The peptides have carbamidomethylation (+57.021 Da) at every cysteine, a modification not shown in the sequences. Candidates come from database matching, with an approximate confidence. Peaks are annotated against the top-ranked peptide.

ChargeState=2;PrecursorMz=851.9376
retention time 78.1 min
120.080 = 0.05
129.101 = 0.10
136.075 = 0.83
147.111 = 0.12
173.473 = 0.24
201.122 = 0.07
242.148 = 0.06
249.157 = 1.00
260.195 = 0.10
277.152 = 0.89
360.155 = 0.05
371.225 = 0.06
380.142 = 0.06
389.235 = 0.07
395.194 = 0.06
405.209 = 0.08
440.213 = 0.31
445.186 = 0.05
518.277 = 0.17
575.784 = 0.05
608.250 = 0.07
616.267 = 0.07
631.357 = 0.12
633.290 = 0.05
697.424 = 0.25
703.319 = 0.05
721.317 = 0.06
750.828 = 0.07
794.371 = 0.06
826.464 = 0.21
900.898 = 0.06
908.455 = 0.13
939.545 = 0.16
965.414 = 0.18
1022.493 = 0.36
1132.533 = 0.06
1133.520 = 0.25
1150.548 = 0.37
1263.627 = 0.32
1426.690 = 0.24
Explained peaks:
m/z 129.101: y1-H2O
m/z 136.075: immonium Y
m/z 147.111: y1
m/z 242.148: int LQ
m/z 249.157: a2
m/z 260.195: y2
m/z 277.152: b2
m/z 371.225: y3-H2O
m/z 389.235: y3
m/z 405.209: int YLQ
m/z 440.213: b3
m/z 518.277: y4
m/z 575.784: y9(2+)
m/z 631.357: y5
m/z 908.455: y7
m/z 1022.493: y8
m/z 1150.548: y9
m/z 1426.690: y11
Assignment: YLYLQNNYIEEIK
Estimated probability: 99%
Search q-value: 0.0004; Source protein: Lumican (ROHU_026584, A0A498ML95); Protein's organism: Labeo rohita; Precursor neutral mass: 1701.861 Da; Residues the ladder does not order: Y1-L2, N7-Y8

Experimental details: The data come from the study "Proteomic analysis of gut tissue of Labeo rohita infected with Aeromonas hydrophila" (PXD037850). In terms of species, the sample is from Labeo rohita. enzyme=trypsin. Instrument and fragmentation method: Orbitrap Fusion, HCD.